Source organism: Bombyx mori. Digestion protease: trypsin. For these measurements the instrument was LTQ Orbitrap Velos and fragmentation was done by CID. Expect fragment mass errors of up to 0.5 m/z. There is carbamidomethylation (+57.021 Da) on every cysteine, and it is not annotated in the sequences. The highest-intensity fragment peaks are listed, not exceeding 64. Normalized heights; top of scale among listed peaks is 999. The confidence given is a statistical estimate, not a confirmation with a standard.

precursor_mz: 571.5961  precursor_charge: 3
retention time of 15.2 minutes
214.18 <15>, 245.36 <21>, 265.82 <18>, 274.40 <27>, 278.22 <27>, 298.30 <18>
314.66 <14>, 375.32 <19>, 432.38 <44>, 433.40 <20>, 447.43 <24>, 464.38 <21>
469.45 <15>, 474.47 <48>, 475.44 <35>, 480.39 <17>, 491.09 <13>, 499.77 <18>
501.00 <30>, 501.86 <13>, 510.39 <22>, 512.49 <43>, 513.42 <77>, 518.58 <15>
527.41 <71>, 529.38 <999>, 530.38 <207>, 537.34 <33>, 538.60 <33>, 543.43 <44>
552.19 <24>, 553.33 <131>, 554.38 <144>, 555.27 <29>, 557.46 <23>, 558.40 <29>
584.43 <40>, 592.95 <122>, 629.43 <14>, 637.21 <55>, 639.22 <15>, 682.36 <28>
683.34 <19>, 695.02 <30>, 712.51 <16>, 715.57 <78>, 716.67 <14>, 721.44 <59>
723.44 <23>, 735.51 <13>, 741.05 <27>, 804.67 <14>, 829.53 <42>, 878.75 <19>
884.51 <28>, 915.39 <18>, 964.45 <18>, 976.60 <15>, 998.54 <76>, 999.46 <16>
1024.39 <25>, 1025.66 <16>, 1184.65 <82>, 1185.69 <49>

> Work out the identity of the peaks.
y2 at 274.40; y4 at 432.38; y5 at 529.38; y6 at 715.57; y7 at 829.53; b4 at 558.40; b5 at 721.44; b6 at 884.51; b7 at 998.54; b8 at 1184.65; b8^2 at 592.95; y5-17 at 512.49; y6 M+1 at 716.67; b7 M+1 at 999.46; b8 M+1 at 1185.69

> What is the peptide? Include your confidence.
M(+15.99)CHLYYNWPGTVR
Confidence: 98%
Other contenders: n/a

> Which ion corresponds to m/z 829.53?
The peak at m/z 829.53 is assigned to y7, which represents the last 7 residues (NWPGTVR), charge 1+.

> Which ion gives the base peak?
The peak at m/z 529.38 is the ion y5, which here means the last 5 residues (PGTVR), charge 1+.

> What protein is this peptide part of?
Piwi-like protein Ago3 (AGO3, A9ZSZ2), residues 880 to 892 (not unique: other genes encoding it, 2).